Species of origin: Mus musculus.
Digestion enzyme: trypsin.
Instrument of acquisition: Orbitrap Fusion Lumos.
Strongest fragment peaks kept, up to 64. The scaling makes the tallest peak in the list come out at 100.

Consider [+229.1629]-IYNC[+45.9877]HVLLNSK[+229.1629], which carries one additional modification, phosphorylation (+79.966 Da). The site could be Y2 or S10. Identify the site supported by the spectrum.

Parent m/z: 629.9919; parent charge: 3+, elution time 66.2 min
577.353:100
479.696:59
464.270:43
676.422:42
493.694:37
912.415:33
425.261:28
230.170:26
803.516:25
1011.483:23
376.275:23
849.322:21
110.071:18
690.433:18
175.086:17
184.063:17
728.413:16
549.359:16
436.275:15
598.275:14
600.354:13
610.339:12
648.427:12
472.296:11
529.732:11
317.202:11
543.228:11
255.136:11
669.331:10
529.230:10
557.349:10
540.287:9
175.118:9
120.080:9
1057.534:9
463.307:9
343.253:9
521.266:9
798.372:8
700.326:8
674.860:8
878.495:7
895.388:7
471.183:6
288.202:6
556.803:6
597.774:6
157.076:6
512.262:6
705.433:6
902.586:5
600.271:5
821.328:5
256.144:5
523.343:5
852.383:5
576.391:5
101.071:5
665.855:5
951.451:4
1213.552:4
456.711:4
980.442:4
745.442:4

The modification must be on Y2, not on S10, to fit b(5)(2+) at 493.694, y(3) at 577.353 and y(5) at 803.516. It sits on Y2: [+229.1629]-IY[+79.9663]NC[+45.9877]HVLLNSK[+229.1629].

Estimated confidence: confident, 99%
Peak assignments: [(110.07, "immonium H"), (230.17, "whole tag"), (343.25, "b(1)"), (376.28, "y(1)"), (463.31, "y(2)"), (493.69, "b(5)(2+)"), (543.23, "b(6)(2+)"), (577.35, "y(3)"), (690.43, "y(4)"), (700.33, "b(3)"), (803.52, "y(5)"), (821.33, "a(4)"), (849.32, "b(4)"), (902.59, "y(6)")]